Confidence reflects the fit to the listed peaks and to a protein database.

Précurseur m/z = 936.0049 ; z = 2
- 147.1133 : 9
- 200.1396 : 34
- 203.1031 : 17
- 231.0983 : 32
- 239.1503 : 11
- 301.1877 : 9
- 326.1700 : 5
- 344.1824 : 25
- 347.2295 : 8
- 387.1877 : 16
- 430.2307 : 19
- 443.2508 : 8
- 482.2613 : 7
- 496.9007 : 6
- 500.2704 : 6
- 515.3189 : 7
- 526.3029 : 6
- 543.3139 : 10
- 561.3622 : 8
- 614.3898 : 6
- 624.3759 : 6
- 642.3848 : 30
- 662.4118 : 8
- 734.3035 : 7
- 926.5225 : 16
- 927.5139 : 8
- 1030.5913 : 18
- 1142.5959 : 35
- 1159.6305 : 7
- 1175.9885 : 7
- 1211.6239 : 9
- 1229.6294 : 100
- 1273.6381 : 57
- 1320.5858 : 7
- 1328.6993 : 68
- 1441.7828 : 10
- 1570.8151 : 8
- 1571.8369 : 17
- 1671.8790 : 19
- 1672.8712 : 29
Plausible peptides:
* AKTEIVSTDYTTTLTVK, almost certain
PTMs: none
Monoisotopic mass: 1869.9935 Da
Precursor mass error: +0.9 ppm
Share of listed intensity explained: 75%
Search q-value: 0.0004
Protein's organism: Mus musculus
Precursor neutral mass: 1869.995 Da
Order taken from the database: A1-K2, T8-D9, Y10-T11, T13-L14, T15-V16
Peak assignments:
- 147.1133 : 9 y1
- 200.1396 : 34 b2
- 203.1031 : 17 int. TT
- 231.0983 : 32 int. TE
- 239.1503 : 11 none
- 301.1877 : 9 b3
- 326.1700 : 5 int. TEI-H2O
- 344.1824 : 25 int. TEI
- 347.2295 : 8 y3
- 387.1877 : 16 none
- 430.2307 : 19 b4
- 443.2508 : 8 int. TEIV
- 482.2613 : 7 none
- 496.9007 : 6 none
- 500.2704 : 6 none
- 515.3189 : 7 a5
- 526.3029 : 6 none
- 543.3139 : 10 b5
- 561.3622 : 8 y5
- 614.3898 : 6 a6
- 624.3759 : 6 b6-H2O
- 642.3848 : 30 b6
- 662.4118 : 8 y6
- 734.3035 : 7 none
- 926.5225 : 16 y8
- 927.5139 : 8 none
- 1030.5913 : 18 none
- 1142.5959 : 35 y10
- 1159.6305 : 7 none
- 1175.9885 : 7 none
- 1211.6239 : 9 y11-H2O
- 1229.6294 : 100 y11
- 1273.6381 : 57 none
- 1320.5858 : 7 none
- 1328.6993 : 68 y12
- 1441.7828 : 10 y13
- 1570.8151 : 8 y14
- 1571.8369 : 17 none
- 1671.8790 : 19 y15
- 1672.8712 : 29 y15 isotope

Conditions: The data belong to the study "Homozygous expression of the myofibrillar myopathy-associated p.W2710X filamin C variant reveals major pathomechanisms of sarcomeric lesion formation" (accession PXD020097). Sample: Mus musculus. Sample details: material: soleus muscle fiber sarcoplasm, laser-microdissected; extract: tryptic digest. Protease for the digest: trypsin. Tandem mass spectra were obtained on Q Exactive.